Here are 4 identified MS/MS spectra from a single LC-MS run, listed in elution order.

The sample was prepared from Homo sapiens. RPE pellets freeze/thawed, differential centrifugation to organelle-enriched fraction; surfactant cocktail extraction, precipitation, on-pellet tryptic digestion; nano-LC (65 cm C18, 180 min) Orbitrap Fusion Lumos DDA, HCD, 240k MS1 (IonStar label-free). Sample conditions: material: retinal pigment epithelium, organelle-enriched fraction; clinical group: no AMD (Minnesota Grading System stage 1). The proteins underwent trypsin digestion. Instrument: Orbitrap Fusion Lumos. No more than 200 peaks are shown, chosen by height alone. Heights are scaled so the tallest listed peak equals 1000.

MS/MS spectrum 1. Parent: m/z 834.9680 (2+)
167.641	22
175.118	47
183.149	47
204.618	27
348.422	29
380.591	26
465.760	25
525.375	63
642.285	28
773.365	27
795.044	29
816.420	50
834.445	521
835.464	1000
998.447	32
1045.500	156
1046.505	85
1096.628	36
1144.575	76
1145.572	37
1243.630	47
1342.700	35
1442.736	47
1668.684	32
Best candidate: KVVVVVPNEEDWKK
Probability correct: 90%
Bond coverage: 4 of 13
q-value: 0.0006
Protein: Heterogeneous nuclear ribonucleoprotein U-like protein 2 (HNRNPUL2, Q1KMD3)
Residues whose order the peaks leave open: K1-V3, P7-K14
Interpreted peaks: y8 (1045.50), y8 isotope (1046.51), b5 (525.38), y10 (1243.63), y11 (1342.70)

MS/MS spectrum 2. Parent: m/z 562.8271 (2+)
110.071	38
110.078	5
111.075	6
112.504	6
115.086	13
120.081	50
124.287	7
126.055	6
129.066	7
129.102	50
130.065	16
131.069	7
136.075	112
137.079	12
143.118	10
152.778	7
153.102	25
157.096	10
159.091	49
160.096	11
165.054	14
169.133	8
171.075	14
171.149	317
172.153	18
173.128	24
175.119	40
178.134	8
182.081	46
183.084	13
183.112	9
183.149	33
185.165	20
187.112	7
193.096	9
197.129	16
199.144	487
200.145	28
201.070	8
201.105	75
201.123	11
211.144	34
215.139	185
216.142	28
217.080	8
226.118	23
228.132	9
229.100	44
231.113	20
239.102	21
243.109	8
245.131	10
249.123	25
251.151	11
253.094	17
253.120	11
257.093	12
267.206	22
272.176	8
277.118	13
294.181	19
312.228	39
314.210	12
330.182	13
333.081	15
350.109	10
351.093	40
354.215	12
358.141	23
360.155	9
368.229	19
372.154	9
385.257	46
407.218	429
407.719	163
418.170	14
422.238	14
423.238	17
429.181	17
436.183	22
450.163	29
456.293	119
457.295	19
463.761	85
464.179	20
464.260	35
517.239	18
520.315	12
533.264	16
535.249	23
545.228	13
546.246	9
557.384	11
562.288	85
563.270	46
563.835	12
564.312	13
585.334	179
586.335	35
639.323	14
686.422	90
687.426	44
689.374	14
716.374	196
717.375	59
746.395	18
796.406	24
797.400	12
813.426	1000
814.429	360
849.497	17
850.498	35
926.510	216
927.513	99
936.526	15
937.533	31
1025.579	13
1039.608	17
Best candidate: VVILKYM[+15.9949]SR
Probability correct: 90%
Bond coverage: 4 of 8
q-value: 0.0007
Protein: Neuronal acetylcholine receptor subunit alpha-9 (CHRNA9, Q9UGM1)
Residues whose order the peaks leave open: L4-S8
Interpreted peaks: y6 (813.43), b2 (199.14), y6²⁺ (407.22), y6 isotope (814.43), a2 (171.15), y7 (926.51), y6²⁺ isotope (407.72), immonium Y (136.08), y7 isotope (927.51), y7²⁺ (463.76), y1 (175.12), b3 (312.23), y7²⁺ isotope (464.26), b2 isotope (200.15), y6-NH3 (796.41), a2 isotope (172.15), y8 (1025.58), immonium Y isotope (137.08)

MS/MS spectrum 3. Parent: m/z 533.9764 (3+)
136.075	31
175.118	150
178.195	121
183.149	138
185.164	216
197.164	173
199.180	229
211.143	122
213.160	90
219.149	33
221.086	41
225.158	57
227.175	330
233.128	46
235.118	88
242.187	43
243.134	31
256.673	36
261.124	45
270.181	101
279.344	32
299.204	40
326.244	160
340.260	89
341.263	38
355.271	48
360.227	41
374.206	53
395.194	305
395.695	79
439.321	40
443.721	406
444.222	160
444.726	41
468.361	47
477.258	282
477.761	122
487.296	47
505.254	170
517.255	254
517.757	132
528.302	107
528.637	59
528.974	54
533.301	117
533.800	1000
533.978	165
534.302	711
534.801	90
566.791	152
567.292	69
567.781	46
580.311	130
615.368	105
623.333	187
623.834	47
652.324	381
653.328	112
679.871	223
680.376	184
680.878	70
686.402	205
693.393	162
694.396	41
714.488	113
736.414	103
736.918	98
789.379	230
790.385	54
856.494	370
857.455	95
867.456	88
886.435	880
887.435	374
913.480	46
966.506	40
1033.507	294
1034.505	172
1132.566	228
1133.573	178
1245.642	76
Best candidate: KLLIVFPHFC[+57.0215]LGR
Probability correct: 99%
Bond coverage: 10 of 12
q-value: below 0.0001
Protein: Retinal-specific phospholipid-transporting ATPase ABCA4 (ABCA4, P78363)
Residues whose order the peaks leave open: C10-G12
Interpreted peaks: y7 (886.44), y7²⁺ (443.72), y5 (652.32), y7 isotope (887.44), int. LL (227.18), y6²⁺ (395.19), y8 (1033.51), y8²⁺ (517.26), y6 (789.38), int. LL-CO (199.18), y9 (1132.57), y11²⁺ (679.87), int. IV-CO (185.16), y10²⁺ (623.33), y11²⁺ isotope (680.38), y9 isotope (1133.57), y8 isotope (1034.51), y4 (505.25), precursor³⁺ (533.98), y7²⁺ isotope (444.22), int. LIV (326.24), y9²⁺ (566.79), y1 (175.12), y8²⁺ isotope (517.76), b6 (714.49), y5 isotope (653.33), precursor-NH3³⁺ (528.30), y12²⁺ (736.41), y12²⁺ isotope (736.92), int. IV (213.16), int. LLI (340.26), int. PH (235.12), y6²⁺ isotope (395.70), y10 (1245.64), y11²⁺ 2nd isotope (680.88), y9²⁺ isotope (567.29), precursor-NH3³⁺ isotope (528.64), b2-NH3 (225.16), y6 isotope (790.39), precursor-NH3³⁺ 2nd isotope (528.97), b3 (355.27), b4 (468.36), y10²⁺ isotope (623.83), b2 (242.19), int. IVF (360.23), y7²⁺ 2nd isotope (444.73), int. LLI isotope (341.26)

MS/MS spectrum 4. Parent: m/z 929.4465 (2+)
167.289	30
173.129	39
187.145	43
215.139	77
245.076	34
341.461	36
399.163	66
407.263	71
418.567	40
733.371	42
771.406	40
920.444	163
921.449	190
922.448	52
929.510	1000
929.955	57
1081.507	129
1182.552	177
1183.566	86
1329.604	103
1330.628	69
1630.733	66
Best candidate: LNGPFFTSEDEDVFLK
Probability correct: 90%
Bond coverage: 5 of 15
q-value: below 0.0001
Protein: Rod cGMP-specific 3',5'-cyclic phosphodiesterase subunit beta (PDE6B, P35913)
Residues whose order the peaks leave open: L1-N2, G3-F5, S8-V13, F14-K16
Interpreted peaks: y10 (1182.55), precursor-H2O²⁺ (920.44), y9 (1081.51), y11 (1329.60), y3 (407.26), y14 (1630.73), y6-NH3 (733.37), int. ED (245.08)